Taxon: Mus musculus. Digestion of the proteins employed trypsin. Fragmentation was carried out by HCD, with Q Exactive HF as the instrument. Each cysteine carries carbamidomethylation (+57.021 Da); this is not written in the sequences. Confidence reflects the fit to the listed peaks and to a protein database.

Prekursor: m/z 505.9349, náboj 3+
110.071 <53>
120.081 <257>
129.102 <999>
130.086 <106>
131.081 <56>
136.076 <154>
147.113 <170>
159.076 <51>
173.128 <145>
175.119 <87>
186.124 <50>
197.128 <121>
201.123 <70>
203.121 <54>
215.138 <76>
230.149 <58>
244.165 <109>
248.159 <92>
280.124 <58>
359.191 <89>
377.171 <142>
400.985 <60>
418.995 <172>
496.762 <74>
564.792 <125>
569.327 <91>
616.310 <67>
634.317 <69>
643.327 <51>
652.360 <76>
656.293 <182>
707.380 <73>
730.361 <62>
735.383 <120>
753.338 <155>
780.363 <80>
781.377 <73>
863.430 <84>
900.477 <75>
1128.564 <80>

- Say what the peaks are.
  Imm-F at 120.081 | y(1)-H2O at 129.102 | y(1)-NH3 at 130.086 | a(2) at 131.081 | y(1) at 147.113 | b(2) at 159.076 | y(2)-H2O at 230.149 | y(2) at 248.159 | y(3)-H2O at 359.191 | y(9)²⁺ at 564.792 | b(6) at 616.310 | y(5) at 652.360 | y(7) at 900.477 | y(9) at 1128.564

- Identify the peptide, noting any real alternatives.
  1) GTTKPMFTFKETK 99%

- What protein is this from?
  Synaptopodin-2 (Synpo2, Q91YE8), residues 683 to 695.

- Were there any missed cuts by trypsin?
  The sequence shows 1: after K10.

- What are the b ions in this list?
  b2 and b6.

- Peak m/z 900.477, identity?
  Ion y(7) is the peak at m/z 900.477: the last 7 residues (FTFKETK), charge 1+.